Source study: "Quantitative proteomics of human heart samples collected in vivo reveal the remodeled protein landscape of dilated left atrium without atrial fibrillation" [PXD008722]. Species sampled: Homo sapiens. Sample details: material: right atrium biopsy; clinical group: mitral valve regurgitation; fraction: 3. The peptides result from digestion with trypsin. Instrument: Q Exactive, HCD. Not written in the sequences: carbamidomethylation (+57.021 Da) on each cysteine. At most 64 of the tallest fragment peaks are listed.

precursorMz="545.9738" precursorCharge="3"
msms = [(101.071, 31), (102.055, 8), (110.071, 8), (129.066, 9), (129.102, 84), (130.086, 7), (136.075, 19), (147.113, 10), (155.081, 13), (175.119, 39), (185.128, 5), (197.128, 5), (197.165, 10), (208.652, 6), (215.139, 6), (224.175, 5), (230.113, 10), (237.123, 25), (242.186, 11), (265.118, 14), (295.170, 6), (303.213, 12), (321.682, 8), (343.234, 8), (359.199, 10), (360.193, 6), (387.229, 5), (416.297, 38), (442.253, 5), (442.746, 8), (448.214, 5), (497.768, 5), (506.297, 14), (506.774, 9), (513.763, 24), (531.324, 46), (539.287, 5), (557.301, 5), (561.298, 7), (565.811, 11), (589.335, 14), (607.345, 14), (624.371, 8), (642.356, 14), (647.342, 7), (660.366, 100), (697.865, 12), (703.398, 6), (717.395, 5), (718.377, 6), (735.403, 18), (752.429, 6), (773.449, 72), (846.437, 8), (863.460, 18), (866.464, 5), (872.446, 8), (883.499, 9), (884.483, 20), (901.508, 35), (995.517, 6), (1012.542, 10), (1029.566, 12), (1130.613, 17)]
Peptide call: TIYKLNGVSERDLK
P(correct): 0.80
Alternative assignments: TIYKLNGVSEDRLK (prob. 0.10); something else (prob. 0.10)
The peaks leave doubt about the order of one residue pair.
Fragment ions under the best match:
102.055,Imm-E
129.102,y1-H2O+
130.086,y1-NH3+
136.075,Imm-Y
147.113,y1+
197.128,b2-H2O+
215.139,b2+
242.186,y2-H2O+
321.682,y5-H2O++
360.193,b3-H2O+
506.297,b4+
531.324,y4+
557.301,y10-NH3++
565.811,y10++
642.356,y5-H2O+
660.366,y5+
1130.613,y10+